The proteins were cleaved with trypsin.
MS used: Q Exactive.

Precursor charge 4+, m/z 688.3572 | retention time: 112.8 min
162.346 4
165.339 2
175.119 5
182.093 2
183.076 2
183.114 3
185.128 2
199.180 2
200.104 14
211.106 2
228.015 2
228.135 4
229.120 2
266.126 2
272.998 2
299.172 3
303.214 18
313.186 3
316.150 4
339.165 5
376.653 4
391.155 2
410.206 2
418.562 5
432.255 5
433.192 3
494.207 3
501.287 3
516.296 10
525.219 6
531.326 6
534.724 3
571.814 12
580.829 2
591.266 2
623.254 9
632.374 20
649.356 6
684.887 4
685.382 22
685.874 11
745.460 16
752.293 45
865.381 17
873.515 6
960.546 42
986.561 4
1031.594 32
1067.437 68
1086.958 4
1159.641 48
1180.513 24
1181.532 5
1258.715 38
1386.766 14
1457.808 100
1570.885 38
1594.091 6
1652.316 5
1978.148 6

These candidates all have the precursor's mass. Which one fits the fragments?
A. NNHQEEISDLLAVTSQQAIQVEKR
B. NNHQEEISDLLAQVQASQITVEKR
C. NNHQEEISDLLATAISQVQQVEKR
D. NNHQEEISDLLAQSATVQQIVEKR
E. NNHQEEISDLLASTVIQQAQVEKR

Best fit: B

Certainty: 99%
Interpreted peaks: 175.119 y1; 303.214 y2; 432.255 y3; 531.326 y4; 632.374 y5; 745.460 y6; 873.515 y7; 960.546 y8; 1031.594 y9; 516.296 y9^2; 1159.641 y10; 1258.715 y11; 1386.766 y12; 1457.808 y13; 1570.885 y14; 494.207 b4; 623.254 b5; 752.293 b6; 376.653 b6^2; 865.381 b7; 433.192 b7^2; 1067.437 b9; 1180.513 b10; 571.814 y10-NH3^2; 684.887 y12-H2O^2; 685.382 y12-NH3^2; 525.219 b9-H2O^2; 185.128 internal LA; 200.104 internal AQ; 228.135 internal QV; 229.120 internal DL; 266.126 internal HQ; 299.172 internal AQV; 313.186 internal LAQ; 316.150 internal ISD